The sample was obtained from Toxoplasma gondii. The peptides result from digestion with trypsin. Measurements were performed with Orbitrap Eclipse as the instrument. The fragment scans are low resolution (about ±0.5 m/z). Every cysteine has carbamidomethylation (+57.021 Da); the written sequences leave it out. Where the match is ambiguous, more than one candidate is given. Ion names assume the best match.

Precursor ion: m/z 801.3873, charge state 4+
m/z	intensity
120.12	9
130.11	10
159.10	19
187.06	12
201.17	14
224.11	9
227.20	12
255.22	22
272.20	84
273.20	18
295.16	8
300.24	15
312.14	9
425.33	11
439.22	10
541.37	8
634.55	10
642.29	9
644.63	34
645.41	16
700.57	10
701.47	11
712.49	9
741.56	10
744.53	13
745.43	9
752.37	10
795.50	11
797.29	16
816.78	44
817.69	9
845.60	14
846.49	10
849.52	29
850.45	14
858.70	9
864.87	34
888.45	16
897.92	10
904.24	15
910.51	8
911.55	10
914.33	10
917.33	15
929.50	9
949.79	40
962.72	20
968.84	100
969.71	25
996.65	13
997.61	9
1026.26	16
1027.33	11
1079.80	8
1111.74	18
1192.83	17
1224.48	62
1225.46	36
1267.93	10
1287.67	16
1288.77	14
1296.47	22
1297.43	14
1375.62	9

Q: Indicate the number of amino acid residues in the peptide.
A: A total of 28 residues.

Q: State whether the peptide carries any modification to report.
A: Yes. To be listed: oxidation on M20.

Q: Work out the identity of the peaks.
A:
- y2, 272.20
- y6, 752.37
- y7, 849.52
- y7++, 425.33
- y8, 996.65
- y14++, 904.24
- y16++, 1026.26
- y20++, 1224.48
- y20+++, 816.78
- y21++, 1267.93
- y21+++, 845.60
- y22++, 1296.47
- y22+++, 864.87
- y23+++, 888.45
- y24++, 1375.62
- y24+++, 917.33
- y25+++, 949.79
- y26+++, 968.84
- b2, 300.24
- b5, 541.37
- y2-NH3, 255.22
- parent-H2O++++, 797.29
- imm. F, 120.12
- imm. W, 159.10
- y7 iso1, 850.45
- y8 iso1, 997.61

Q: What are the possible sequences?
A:
* WIGPSAGSPEGLEDDKEKYM[+15.9949]FPSVFFPR - secure, 99%